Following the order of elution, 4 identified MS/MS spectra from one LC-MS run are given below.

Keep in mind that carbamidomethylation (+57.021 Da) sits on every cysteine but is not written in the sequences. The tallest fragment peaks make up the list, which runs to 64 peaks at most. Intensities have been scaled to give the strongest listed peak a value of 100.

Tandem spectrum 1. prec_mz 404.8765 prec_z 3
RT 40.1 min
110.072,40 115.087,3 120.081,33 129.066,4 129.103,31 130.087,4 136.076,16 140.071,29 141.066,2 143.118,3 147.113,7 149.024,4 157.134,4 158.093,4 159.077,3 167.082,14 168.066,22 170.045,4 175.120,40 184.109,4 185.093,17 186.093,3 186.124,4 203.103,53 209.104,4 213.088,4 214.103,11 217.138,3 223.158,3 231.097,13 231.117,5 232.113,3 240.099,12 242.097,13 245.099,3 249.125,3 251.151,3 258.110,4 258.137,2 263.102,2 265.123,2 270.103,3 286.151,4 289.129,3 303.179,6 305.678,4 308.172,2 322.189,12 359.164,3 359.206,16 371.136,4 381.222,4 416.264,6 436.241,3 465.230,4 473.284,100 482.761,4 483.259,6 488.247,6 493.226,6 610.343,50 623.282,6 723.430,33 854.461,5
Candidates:
- TQ(deam)QMLHGLQR | secure
Ions assigned:
110.072: H immonium
158.093: y1-NH3
175.120: y1
203.103: a2
213.088: b2-H2O
223.158: LH-CO internal
231.097: b2
251.151: LH internal
258.110: Q(deam)Q internal
286.151: y2-NH3
303.179: y2
305.678: y5^2
308.172: LHG internal
416.264: y3
473.284: y4
483.259: y8-NH3^2
610.343: y5
723.430: y6
854.461: y7

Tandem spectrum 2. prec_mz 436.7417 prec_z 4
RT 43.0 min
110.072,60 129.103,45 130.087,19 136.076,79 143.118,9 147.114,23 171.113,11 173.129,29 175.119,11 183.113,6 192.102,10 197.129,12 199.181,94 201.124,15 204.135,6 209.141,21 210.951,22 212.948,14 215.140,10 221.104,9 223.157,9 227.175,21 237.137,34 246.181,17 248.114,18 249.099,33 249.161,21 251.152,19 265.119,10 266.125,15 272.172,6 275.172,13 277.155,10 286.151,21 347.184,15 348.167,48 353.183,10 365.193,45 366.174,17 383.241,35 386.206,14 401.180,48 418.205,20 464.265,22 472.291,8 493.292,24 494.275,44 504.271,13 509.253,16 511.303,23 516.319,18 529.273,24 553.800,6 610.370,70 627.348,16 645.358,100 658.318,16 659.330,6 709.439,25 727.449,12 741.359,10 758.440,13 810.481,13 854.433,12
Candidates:
- REDKELYTVVQHVK | secure
Ions assigned:
110.072: H immonium
129.103: y1-H2O
130.087: y1-NH3
136.076: Y immonium
147.114: y1
246.181: y2
286.151: b2
365.193: VQH internal
383.241: y3
386.206: b6^2
401.180: b3
464.265: VVQH internal
493.292: y4-H2O
494.275: y4-NH3
509.253: b8-H2O^2
511.303: y4
529.273: b4
610.370: y5
658.318: b5
709.439: y6
810.481: y7

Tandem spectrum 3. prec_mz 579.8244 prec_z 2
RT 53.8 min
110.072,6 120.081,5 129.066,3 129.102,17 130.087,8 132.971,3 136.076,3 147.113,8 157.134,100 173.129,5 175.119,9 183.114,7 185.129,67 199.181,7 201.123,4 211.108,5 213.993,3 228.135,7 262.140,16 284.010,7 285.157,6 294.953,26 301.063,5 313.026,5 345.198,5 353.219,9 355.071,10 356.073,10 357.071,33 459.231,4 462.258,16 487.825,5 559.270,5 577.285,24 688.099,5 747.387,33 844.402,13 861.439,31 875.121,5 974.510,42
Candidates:
- AILNGIDSIN(deam)K | secure
Ions assigned:
129.102: y1-H2O
130.087: y1-NH3
147.113: y1
157.134: a2
173.129: SI-CO internal
183.114: SI-H2O internal
185.129: b2
201.123: SI internal
228.135: LN internal
262.140: y2
285.157: LNG internal
462.258: y4
559.270: y5-H2O
577.285: y5
747.387: y7
844.402: y8-NH3
861.439: y8
974.510: y9

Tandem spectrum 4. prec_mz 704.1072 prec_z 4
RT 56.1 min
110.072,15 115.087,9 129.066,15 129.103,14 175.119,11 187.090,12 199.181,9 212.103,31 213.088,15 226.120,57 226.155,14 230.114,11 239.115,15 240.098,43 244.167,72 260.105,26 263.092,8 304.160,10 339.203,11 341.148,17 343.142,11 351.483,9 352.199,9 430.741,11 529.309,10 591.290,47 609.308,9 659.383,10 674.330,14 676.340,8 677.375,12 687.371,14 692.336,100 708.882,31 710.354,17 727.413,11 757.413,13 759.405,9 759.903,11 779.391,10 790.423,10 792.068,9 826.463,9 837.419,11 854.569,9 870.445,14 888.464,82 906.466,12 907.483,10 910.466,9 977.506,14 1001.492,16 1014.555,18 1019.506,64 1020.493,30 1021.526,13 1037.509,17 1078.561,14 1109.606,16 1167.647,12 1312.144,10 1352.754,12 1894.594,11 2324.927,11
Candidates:
- EQTLHTPVMMQTPQLTSTIM(ox)REPK | probable
Ions assigned:
110.072: H immonium
129.103: y1-H2O
226.120: y5^3
226.155: y2-H2O
230.114: a2
239.115: HT internal
240.098: b2-H2O
244.167: y2
260.105: MQ internal
339.203: PQL internal
341.148: b3-H2O
352.199: TLH internal
529.309: y4
591.290: b5-H2O
609.308: b5
676.340: y5
692.336: b6-H2O
708.882: y12^2
710.354: b6
759.405: y13^2
759.903: y13^2 13C
888.464: b8-H2O
906.466: b8
977.506: y8
1014.555: y9-CH4SO
1019.506: b9-H2O
1020.493: b9-NH3
1037.509: b9
1078.561: y9
1352.754: y12-CH4SO

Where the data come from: Biological source: Homo sapiens. Enzyme used for proteolysis: trypsin. Fragmentation was carried out by HCD.